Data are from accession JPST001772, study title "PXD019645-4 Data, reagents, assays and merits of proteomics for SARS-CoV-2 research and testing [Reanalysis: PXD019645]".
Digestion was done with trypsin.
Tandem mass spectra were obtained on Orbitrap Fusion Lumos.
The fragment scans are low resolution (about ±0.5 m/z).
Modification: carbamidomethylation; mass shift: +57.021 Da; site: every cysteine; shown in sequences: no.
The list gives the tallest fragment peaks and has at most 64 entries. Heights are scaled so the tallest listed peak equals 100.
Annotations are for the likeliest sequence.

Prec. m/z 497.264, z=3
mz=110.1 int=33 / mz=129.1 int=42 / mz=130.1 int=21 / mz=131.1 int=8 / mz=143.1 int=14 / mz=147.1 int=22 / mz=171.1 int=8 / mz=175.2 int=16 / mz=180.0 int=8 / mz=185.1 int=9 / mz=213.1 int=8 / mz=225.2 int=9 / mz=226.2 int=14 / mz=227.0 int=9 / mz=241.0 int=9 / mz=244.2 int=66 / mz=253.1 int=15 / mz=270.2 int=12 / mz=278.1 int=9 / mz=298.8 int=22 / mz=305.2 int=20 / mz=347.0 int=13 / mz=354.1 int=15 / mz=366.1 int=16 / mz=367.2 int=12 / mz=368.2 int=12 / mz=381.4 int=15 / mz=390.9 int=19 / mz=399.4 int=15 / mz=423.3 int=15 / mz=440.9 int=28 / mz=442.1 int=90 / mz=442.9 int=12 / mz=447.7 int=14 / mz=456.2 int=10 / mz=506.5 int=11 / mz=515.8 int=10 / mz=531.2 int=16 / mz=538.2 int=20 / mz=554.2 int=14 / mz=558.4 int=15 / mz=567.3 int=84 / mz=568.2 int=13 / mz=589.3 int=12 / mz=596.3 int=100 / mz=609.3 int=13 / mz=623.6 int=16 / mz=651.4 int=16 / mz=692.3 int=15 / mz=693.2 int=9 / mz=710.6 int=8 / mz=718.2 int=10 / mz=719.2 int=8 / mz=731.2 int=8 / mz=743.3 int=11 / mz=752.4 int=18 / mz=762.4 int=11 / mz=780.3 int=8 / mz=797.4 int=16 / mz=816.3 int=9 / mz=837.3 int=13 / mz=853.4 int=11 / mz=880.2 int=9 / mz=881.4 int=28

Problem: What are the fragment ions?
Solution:
* 110.1 = immonium H
* 129.1 = y1-H2O
* 143.1 = a2
* 147.1 = y1
* 171.1 = b2
* 244.2 = y2
* 270.2 = b5++
* 298.8 = b6++ or y8+++
* 305.2 = y5++
* 390.9 = b8++
* 399.4 = y7++
* 442.1 = b4
* 447.7 = y8++
* 558.4 = b11-H2O++
* 567.3 = b11++
* 596.3 = b6
* 609.3 = y5
* 762.4 = b8-H2O
* 797.4 = y7
* 881.4 = b9

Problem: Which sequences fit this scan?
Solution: GLRDPGPSTHDIPK (confident)

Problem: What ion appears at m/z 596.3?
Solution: m/z 596.3 is labelled b6, which refers to the first 6 residues (GLRDPG), charge 1+.

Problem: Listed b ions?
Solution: b2, b4, b5, b6, b8, b9 and b11.